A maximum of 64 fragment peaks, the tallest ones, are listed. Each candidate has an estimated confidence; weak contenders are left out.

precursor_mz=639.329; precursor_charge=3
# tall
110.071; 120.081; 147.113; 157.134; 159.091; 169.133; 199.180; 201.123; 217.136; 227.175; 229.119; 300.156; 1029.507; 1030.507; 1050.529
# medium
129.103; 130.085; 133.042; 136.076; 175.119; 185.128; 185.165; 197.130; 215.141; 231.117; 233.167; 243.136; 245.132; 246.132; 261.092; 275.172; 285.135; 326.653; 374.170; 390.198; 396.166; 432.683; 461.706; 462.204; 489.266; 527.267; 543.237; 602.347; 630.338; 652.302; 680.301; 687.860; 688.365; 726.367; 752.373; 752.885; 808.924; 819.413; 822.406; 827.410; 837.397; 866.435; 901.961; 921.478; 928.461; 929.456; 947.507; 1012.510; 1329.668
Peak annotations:
175.119: y1 +R
819.413: y7
947.507: y8 +K
630.338: y11(2+) +ALQ
687.860: y12(2+) +D
752.373: y13(2+) +E
808.924: y14(2+) +L
866.435: y15(2+) +D
901.961: y16(2+) +A
185.128: b2 +LA
300.156: b3 +D
827.410: b15-17(2+)
157.134: a2
688.365: y12(2+)+i
Candidate sequences:
1. LADLEDALQKAKQDMAR (high)
Monoisotopic mass: 1914.9833 Da | Share of listed intensity explained: 21% | Bond coverage: 9 of 16 | Residues whose order the peaks leave open: A7-Q9, A11-A16
Probable co-eluting peptide: QFHFHWGITDDC[Carbamidomethyl]GSEHLVDGAK/4 at m/z 639.79, with y1 147.113, y3 275.172, y4 390.198, y5 489.266, y6 602.347, y10 1012.510

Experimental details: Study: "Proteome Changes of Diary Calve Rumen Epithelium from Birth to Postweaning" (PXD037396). Organism(s): Bos taurus. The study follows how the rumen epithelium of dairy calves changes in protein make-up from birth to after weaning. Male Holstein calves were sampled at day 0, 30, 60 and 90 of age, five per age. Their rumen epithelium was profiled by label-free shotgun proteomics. Conditions of this sample: strain: Holstein; material: rumen epithelium. Digestion protease: trypsin. Acquisition details: instrument Q Exactive HF, fragmentation HCD.